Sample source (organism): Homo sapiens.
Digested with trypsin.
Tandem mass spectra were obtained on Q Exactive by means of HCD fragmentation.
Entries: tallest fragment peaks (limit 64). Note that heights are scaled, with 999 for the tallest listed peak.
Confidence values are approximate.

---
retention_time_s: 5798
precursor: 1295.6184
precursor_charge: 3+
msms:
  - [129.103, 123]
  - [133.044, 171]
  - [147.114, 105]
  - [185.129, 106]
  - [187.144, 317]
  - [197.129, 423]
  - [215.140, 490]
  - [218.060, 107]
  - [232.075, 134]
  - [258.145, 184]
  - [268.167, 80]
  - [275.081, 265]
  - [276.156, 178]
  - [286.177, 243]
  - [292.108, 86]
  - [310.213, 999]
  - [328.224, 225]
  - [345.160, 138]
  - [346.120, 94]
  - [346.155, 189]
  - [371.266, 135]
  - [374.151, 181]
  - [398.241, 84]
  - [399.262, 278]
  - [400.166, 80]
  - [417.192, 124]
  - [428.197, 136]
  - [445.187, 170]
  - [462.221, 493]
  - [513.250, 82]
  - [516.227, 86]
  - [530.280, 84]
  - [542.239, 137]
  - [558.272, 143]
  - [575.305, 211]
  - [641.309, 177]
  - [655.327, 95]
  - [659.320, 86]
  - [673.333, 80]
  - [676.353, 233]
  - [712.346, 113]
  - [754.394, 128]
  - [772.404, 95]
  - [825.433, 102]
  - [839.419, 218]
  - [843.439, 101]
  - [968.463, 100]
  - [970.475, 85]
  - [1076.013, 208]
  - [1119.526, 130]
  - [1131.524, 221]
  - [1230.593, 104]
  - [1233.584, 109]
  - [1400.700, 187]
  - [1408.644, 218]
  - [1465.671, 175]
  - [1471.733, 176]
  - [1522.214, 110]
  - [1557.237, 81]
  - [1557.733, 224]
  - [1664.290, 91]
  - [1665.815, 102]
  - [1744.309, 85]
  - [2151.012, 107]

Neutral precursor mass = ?
Evaluating 3 × (m/z − 1.00728) gives 3883.833 Da.

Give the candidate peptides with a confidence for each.
LTLAC(+57.02)GGVALNSFDDLSPDC(+57.02)LGHAGLVYEYTLGEEK 0.99

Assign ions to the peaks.
147.114: y1 +K
276.156: y2 +E
462.221: y4 +GE
575.305: y5 +L
676.353: y6 +T
839.419: y7 +Y
968.463: y8 +E
1131.524: y9 +Y
1230.593: y10 +V
1400.700: y12 +GL
1471.733: y13 +A
1665.815: y15 +GH
2151.012: y19
1076.013: y19(2+)
1119.526: y20(2+) +S
1233.584: y22(2+) +DL
1557.237: y28(2+)
215.140: b2 +LT
328.224: b3 +L
399.262: b4 +A
673.333: b7 +C(+57.02)GG
772.404: b8 +V
843.439: b9 +A
129.103: y1-H2O
258.145: y2-H2O
659.320: y6-NH3
197.129: b2-H2O
310.213: b3-H2O
655.327: b7-H2O
754.394: b8-H2O
825.433: b9-H2O
187.144: a2
371.266: a4
185.129: internal LA
218.060: internal C(+57.02)G
232.075: internal AC(+57.02)
268.167: internal TLA-H2O
275.081: internal C(+57.02)GG
286.177: internal TLA
345.160: internal LAC(+57.02)
346.120: internal AC(+57.02)GG
374.151: internal C(+57.02)GGV
398.241: internal VALN
133.044: imm. C(cam)
1557.733: y28(2+) isotope

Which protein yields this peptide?
T-complex protein 1 subunit zeta (CCT6A, P40227), residues 324 to 359.

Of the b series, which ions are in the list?
b2, b3, b4, b7, b8 and b9.

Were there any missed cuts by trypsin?
The peptide contains none.